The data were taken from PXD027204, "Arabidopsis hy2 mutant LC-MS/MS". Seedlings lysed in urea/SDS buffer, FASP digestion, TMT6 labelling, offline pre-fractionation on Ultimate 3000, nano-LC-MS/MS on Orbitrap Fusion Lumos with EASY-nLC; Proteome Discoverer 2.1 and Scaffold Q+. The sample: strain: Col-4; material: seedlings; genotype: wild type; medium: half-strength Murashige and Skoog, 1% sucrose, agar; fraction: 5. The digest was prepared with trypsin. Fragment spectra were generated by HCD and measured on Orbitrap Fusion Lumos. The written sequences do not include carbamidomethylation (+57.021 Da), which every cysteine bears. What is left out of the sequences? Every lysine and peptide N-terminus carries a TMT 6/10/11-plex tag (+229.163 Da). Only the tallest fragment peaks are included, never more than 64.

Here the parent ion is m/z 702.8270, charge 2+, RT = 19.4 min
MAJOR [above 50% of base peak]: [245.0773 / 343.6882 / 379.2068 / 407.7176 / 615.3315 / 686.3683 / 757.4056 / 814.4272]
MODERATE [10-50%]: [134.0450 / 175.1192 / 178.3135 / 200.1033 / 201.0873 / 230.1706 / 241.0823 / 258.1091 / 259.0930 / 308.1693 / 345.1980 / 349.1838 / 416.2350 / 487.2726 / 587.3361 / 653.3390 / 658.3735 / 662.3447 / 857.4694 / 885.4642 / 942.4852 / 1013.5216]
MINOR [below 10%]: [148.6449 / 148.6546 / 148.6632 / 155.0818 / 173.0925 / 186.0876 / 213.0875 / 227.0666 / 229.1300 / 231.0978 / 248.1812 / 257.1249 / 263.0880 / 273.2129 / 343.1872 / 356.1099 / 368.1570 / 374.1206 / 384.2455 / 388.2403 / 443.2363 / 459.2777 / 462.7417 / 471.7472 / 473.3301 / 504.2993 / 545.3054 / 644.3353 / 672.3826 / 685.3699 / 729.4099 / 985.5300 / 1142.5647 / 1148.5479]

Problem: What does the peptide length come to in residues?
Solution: It contains 13 residues.

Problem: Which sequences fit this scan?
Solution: DAAQAAGAGAEED - near certain

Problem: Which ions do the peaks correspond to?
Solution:
- 134.0450: y1
- 263.0880: y2
- 345.1980: b1
- 416.2350: b2
- 487.2726: b3
- 615.3315: b4
- 686.3683: b5
- 757.4056: b6
- 814.4272: b7
- 885.4642: b8
- 942.4852: b9
- 1013.5216: b10
- 1142.5647: b11
- 245.0773: y2-H2O
- 374.1206: y3-H2O
- 388.2403: a2
- 459.2777: a3
- 587.3361: a4
- 658.3735: a5
- 729.4099: a6
- 857.4694: a8
- 985.5300: a10
- 173.0925: int. AE-CO
- 186.0876: int. GAG
- 200.1033: int. AQ
- 201.0873: int. AE
- 231.0978: int. EE-CO
- 241.0823: int. EE-H2O
- 257.1249: int. AGAG
- 258.1091: int. GAE
- 259.0930: int. EE
- 230.1706: whole tag

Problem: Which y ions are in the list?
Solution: y1 and y2.

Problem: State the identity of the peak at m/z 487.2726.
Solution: The ion observed at m/z 487.2726 is b3. It represents the first 3 residues (DAA), charge 1+.

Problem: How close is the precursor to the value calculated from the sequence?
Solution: Since the calculated m/z is 702.8257, the error works out to +1.9 ppm.

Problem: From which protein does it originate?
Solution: T-complex protein 1 subunit theta (CCT8, Q94K05), residues 537 to 549.